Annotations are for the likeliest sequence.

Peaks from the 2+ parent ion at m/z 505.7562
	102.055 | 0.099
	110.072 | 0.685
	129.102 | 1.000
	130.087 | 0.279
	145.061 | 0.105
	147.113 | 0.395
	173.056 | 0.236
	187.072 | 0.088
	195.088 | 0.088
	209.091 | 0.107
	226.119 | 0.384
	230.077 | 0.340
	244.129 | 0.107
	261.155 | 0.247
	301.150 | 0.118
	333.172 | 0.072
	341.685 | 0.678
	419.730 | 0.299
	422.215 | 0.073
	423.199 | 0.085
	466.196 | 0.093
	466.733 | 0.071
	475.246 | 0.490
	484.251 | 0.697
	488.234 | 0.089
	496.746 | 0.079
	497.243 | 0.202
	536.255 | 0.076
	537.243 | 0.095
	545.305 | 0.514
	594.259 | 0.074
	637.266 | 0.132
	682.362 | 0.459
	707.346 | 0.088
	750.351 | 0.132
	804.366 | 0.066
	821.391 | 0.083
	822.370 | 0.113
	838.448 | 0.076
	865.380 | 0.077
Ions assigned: {"y1 +K": 147.11, "y2 +N": 261.16, "y6": 545.31, "y7 +H": 682.36, "y7^2+": 341.69, "y9 +GV": 838.45, "y9^2+": 419.73, "b1 +(carb)-E": 173.06, "b2 +G": 230.08, "b7": 637.27, "b8 +L": 750.35, "y1-H2O": 129.10, "y1-NH3": 130.09, "y2-NH3": 244.13, "y7-NH3^2+": 333.17, "a1": 145.06, "a3": 301.15, "p-H2O^2+": 496.75, "p-NH3^2+": 497.24, "internal HG": 195.09, "imm. E": 102.06, "imm. H": 110.07}
What it could be:
  (carb)-EGVHGGGLNK - confident, 99%
Protein: Profilin-2 (PFN2, P35080)
Species: Homo sapiens

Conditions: The origin of the sample is Homo sapiens. Sample conditions: material: cell line; strain: TOV112DR. The sample was digested using trypsin. Peptide fragmentation: HCD.